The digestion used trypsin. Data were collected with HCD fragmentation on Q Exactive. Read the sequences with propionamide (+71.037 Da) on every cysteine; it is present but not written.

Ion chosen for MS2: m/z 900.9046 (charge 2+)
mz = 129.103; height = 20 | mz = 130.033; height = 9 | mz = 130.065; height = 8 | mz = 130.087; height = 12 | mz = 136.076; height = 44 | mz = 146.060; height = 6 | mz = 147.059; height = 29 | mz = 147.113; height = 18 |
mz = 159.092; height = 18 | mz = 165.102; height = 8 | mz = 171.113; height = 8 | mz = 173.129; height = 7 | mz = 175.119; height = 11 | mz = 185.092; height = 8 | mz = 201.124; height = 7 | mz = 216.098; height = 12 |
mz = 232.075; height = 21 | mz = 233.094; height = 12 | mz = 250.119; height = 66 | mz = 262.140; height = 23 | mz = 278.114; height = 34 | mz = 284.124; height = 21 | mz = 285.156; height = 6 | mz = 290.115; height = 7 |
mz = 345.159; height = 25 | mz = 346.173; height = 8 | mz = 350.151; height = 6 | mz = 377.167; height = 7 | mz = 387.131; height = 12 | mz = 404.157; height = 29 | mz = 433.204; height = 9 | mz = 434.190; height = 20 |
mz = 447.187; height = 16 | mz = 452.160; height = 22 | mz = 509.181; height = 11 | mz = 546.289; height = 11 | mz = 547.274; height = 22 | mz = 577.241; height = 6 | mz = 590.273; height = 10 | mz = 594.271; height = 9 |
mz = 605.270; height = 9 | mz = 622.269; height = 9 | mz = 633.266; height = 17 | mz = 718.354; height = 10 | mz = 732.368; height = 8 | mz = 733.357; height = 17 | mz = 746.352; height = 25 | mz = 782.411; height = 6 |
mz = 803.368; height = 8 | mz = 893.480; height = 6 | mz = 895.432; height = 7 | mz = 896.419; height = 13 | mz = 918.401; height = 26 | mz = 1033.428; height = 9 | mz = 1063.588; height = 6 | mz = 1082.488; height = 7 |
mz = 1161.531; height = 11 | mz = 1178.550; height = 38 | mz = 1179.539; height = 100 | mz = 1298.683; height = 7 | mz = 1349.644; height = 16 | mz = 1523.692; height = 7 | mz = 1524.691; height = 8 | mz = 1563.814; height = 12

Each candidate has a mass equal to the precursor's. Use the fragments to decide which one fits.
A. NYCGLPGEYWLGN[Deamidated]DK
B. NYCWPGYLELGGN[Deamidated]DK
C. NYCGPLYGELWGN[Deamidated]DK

Result: A, NYCGLPGEYWLGN[Deamidated]DK. Matches (b and y ions) = 16 for A, 8 for B and 11 for C.

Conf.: 90%
Fragment assignments:
  129.103 y1-18
  130.087 y1-17
  136.076 imm Y
  147.113 y1
  159.092 imm W
  171.113 int. GL
  232.075 int. CG
  250.119 a2
  262.140 y2
  278.114 b2
  284.124 int. PGE
  345.159 int. CGL
  350.151 int. YW
  377.167 y3
  434.190 y4
  447.187 int. PGEY
  452.160 b3
  509.181 b4
  547.274 y5
  590.273 y10^2
  594.271 a5
  622.269 b5
  633.266 int. PGEYW
  733.357 y6
  746.352 int. PGEYWL
  896.419 y7
  1082.488 y9
  1161.531 y10-18
  1179.539 y10
  1349.644 y12
  1523.692 y13
  1524.691 y13 M+1